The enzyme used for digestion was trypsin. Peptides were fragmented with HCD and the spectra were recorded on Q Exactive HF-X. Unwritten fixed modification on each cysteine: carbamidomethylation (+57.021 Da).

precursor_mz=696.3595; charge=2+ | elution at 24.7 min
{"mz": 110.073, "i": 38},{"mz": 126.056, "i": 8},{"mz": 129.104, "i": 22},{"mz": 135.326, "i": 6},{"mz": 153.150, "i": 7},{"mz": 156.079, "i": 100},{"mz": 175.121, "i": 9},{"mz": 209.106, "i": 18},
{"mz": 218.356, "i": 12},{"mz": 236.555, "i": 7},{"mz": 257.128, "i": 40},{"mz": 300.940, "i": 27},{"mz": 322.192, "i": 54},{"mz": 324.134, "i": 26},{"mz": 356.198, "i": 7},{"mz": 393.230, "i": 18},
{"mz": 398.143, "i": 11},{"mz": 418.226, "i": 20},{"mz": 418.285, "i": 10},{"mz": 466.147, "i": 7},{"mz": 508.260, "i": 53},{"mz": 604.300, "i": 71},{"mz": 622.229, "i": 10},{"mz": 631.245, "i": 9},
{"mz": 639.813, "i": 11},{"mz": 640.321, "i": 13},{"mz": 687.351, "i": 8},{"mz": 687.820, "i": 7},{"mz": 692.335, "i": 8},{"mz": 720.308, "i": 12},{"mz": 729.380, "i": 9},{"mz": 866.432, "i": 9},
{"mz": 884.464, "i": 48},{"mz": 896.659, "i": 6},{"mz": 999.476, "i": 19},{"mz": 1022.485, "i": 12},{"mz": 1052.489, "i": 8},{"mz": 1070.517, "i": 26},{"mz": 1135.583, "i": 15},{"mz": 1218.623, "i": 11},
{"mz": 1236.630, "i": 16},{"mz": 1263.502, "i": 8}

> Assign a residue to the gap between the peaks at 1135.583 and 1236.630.
The residue matching the gap of 101.047 is threonine (T), residue mass 101.048.

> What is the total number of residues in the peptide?
Residues: 13.

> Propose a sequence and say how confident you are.
LAHADPSKSDITH
Probability: 99%
Next best: none

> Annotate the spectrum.
imm H 110.073
y(1) 156.079
int AH 209.106
y(2) 257.128
b(3) 322.192
int HAD 324.134
b(4) 393.230
b(5) 508.260
y(11)²⁺ 604.300
y(12)²⁺ 639.813
precursor-H2O²⁺ 687.351
b(7) 692.335
y(8)-H2O 866.432
y(8) 884.464
y(9) 999.476
b(10) 1022.485
y(10)-H2O 1052.489
y(10) 1070.517
b(11) 1135.583
b(12)-H2O 1218.623
b(12) 1236.630

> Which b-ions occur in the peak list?
b3, b4, b5, b7, b10, b11 and b12.

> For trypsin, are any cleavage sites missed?
1 altogether: after K8.